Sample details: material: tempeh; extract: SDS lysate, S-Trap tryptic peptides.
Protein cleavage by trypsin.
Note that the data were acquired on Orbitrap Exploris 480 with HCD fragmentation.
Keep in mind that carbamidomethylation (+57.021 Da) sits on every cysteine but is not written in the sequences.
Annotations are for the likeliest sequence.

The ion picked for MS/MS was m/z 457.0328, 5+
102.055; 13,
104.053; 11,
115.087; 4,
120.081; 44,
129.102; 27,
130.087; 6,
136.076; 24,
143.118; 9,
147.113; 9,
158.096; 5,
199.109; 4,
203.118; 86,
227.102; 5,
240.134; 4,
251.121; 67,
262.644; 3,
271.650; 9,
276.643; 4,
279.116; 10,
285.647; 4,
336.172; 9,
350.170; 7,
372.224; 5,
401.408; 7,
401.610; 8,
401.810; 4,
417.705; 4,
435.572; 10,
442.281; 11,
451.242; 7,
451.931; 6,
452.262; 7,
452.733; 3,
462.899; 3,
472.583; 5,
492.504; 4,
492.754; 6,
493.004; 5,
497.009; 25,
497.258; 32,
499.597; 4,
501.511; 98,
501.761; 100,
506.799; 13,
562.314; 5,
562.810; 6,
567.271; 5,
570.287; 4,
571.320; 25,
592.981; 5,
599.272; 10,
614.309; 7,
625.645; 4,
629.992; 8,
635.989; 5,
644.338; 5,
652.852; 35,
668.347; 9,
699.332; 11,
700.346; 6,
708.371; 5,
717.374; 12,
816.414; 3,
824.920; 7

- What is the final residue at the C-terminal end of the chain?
  Lysine (K).

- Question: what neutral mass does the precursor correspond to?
  The value is 2280.128 Da, the product of (m/z − 1.00728) and 5.

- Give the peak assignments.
  imm. E at 102.055, imm. M at 104.053, imm. F at 120.081, y1-H2O at 129.102, y1-NH3 at 130.087, imm. Y at 136.076, y1 at 147.113, a2 at 251.121, b2 at 279.116, y3 at 372.224, y17^5+ at 401.408, y17^5+ isotope at 401.610, y17^5+ 2nd isotope at 401.810, y10^3+ at 435.572, y7^2+ at 442.281, y8^2+ at 506.799, y9-H2O^2+ at 562.314, y9-NH3^2+ at 562.810, PEKGSA internal at 570.287, y9^2+ at 571.320, y15^3+ at 592.981, y16^3+ at 635.989, y10-NH3^2+ at 644.338, y10^2+ at 652.852, y17^3+ at 668.347, y11-H2O^2+ at 708.371, y11^2+ at 717.374, y14-NH3^2+ at 816.414, y14^2+ at 824.920

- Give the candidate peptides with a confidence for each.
  FMPEKGSAEYEELRKNPQK
Assignment confidence: very strong, 99%
Not ruled out: none